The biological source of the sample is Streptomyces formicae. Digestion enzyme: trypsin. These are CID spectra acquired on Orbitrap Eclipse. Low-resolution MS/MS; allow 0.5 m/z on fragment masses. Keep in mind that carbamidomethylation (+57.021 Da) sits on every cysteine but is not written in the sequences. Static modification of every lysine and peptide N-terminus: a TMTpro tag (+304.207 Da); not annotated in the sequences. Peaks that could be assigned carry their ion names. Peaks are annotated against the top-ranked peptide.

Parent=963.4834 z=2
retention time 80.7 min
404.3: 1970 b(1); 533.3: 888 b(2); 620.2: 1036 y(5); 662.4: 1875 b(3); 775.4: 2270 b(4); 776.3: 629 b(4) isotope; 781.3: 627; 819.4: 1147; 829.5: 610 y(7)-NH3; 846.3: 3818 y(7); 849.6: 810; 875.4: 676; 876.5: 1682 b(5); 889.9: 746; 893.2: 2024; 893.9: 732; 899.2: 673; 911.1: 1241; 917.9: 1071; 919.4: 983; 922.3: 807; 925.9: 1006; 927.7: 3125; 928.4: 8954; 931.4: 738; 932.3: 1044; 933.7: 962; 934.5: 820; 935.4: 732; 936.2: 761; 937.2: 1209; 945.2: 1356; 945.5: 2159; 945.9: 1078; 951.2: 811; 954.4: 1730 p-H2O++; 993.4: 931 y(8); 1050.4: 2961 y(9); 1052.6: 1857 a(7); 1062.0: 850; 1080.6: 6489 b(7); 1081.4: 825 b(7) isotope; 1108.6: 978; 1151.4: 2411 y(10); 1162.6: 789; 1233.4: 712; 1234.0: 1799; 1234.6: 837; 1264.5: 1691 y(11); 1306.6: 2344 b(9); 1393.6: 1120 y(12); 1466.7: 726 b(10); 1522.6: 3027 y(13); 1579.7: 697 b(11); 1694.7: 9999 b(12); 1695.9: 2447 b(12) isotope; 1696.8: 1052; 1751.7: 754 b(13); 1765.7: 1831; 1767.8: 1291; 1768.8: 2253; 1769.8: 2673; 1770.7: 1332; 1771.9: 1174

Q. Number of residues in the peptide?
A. 14 residues.

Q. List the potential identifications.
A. VEELTGFPECLDGR
Estimated confidence: 99%

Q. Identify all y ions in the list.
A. y5, y7, y8, y9, y10, y11, y12 and y13.

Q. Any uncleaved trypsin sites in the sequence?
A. None present.

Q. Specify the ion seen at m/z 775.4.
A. Peak at m/z 775.4, assigned b(4): the first 4 residues (VEEL), charge 1+.